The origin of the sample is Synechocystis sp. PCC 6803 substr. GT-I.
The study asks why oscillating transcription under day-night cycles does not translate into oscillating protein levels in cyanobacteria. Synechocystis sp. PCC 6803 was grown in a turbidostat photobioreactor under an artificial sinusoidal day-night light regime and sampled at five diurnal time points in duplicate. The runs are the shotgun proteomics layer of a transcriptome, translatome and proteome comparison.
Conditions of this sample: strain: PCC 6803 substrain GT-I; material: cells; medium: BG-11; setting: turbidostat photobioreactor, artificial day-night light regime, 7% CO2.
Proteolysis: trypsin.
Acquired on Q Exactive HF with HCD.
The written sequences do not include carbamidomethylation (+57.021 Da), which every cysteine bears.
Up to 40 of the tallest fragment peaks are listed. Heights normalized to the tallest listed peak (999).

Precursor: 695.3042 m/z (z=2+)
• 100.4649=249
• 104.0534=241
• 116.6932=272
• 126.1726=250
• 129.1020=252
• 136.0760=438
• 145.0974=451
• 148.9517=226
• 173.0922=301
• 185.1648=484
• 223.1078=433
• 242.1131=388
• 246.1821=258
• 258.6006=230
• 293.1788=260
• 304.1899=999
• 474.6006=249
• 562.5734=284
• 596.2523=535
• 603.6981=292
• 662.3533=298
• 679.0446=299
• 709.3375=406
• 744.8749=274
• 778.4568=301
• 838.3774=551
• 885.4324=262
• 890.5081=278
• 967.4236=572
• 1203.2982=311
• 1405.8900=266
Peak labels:
* 596.2523 = y5
* 709.3375 = y6
* 838.3774 = y7
* 967.4236 = y8
* 173.0922 = b2
* 129.1020 = y1-H2O
* 242.1131 = b3-H2O
* 145.0974 = a2
* 104.0534 = M immonium
* 136.0760 = Y immonium
Peptide call: ATSYEEICAAM(+15.99)K, highly likely, 90%
Modified residues: oxidation on M11
Molecular formula: C57H92N14O22S2
Calculated monoisotopic mass: 1388.5952 Da
Intensity explained: 38%
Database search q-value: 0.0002
Protein match: Glyceraldehyde-3-phosphate dehydrogenase 1 (gap1, P49433)
Location: 253-264
Observed mass: 1388.594 Da
Order not shown by the fragments: A1-T2, S3-Y4, C8-K12